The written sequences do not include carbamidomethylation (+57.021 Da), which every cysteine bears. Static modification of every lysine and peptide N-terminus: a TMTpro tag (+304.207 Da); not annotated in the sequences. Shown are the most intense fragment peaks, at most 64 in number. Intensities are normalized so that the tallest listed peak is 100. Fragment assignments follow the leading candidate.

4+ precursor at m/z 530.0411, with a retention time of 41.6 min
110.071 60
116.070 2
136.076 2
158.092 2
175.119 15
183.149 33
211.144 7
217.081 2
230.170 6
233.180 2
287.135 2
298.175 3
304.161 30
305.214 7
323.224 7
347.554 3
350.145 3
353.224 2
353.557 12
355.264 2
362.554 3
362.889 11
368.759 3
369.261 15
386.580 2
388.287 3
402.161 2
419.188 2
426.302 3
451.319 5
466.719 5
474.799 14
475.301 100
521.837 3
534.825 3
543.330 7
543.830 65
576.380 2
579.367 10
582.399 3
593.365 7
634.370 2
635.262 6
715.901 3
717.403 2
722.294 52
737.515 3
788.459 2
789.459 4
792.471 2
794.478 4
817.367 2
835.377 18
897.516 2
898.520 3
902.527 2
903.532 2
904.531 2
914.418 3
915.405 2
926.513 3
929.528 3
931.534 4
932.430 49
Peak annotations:
175.119,y1
304.161,y2
419.188,y3
635.262,y5
722.294,y6
835.377,y7
932.430,y8
466.719,y8^2
737.515,b1
369.261,b1^2
475.301,b3^2
543.830,b4^2
362.889,b4^3
593.365,b5^2
158.092,y1-NH3
287.135,y2-NH3
402.161,y3-NH3
817.367,y7-H2O
914.418,y8-H2O
915.405,y8-NH3
534.825,b4-H2O^2
183.149,PI-CO internal
211.144,PI internal
217.081,SE internal
298.175,PIS internal
350.145,PDH internal
110.071,imm(H)
305.214,whole tag
Hits:
1. KPDHVPISSEDER [0.99]
Modified residues: only the fixed ones
Calculated mass: 2116.1410 Da
Matched intensity: 79%
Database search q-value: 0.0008
Organism: Homo sapiens
Stretches of unproven order: P2-D3, S9-E10

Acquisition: Biological source: Homo sapiens. The proteins were cleaved with trypsin. Fragmentation was carried out by HCD, with Orbitrap Exploris 480 as the instrument.